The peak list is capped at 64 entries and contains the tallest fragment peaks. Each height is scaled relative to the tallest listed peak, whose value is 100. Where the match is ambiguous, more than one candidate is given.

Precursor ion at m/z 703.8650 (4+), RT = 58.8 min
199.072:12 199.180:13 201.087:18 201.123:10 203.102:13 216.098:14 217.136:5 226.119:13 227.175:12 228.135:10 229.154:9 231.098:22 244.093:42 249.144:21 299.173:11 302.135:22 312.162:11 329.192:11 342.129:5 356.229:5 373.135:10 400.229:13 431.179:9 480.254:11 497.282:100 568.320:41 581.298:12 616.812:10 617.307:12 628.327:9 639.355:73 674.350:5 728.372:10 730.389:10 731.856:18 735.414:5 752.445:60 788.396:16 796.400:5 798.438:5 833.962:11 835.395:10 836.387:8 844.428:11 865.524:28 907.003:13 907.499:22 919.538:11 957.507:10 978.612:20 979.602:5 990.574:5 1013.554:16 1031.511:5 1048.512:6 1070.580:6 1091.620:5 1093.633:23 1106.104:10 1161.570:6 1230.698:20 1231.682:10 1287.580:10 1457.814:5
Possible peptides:
- DGAETEAINVFAHNLHDLLLAAPAGPR: confident
Modifications: none
Monoisotopic mass: 2811.4304 Da
Explained intensity: 71%
Bond coverage: 15 of 26
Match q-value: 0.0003
Observed mass: 2811.431 Da
Peaks accounted for:
m/z 199.180: int. LL-CO
m/z 201.087: int. AE
m/z 203.102: int. ET-CO
m/z 216.098: a3
m/z 226.119: int. PAG
m/z 227.175: int. LL
m/z 228.135: int. IN
m/z 231.098: int. ET
m/z 244.093: b3
m/z 249.144: y5++
m/z 299.173: int. AIN
m/z 302.135: int. AET
m/z 312.162: y3-NH3
m/z 329.192: y3
m/z 373.135: b4
m/z 400.229: y4
m/z 431.179: int. AETE
m/z 480.254: y5-NH3
m/z 497.282: y5
m/z 568.320: y6
m/z 639.355: y7
m/z 735.414: y8-NH3
m/z 752.445: y8
m/z 865.524: y9
m/z 907.003: y17++
m/z 907.499: y17++ isotope
m/z 978.612: y10
m/z 1013.554: y19++
m/z 1093.633: y11
m/z 1230.698: y12
m/z 1457.814: y14

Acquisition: Peptides were generated by digestion with trypsin. Instrument of acquisition: Q Exactive.